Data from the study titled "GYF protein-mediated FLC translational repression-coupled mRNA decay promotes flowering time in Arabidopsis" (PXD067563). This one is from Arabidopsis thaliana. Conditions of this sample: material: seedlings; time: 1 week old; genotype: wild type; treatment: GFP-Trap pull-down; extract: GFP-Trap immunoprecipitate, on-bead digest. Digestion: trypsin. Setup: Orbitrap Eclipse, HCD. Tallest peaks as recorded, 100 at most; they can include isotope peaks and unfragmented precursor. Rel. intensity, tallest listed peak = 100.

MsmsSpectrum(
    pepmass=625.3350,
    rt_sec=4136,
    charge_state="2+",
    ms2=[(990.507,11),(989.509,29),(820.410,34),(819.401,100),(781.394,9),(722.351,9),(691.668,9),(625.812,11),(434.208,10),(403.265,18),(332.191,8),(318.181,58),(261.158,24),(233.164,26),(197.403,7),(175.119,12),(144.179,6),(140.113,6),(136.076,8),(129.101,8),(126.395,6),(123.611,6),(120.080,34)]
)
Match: LFGLPSELMSR
Confidence: 0.99
Other contenders: -
Modified residues: none
Molecular formula: C56H92N14O16S
Theoretical neutral mass: 1248.6536 Da
Mass error: +1.4 ppm
Intensity explained: 75%
Backbone bonds with an ion: 5 of 10
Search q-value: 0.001
Protein match: Branched-chain-amino-acid aminotransferase-like protein 1 (At3g05190, Q8W0Z7)
Protein's organism: Arabidopsis thaliana
Fragment ions: immonium F (120.080), y1 (175.119), a2 (233.164), b2 (261.158), b3 (318.181), y6 (722.351), y7 (819.401), y7+i (820.410), y9 (989.509), y9+i (990.507)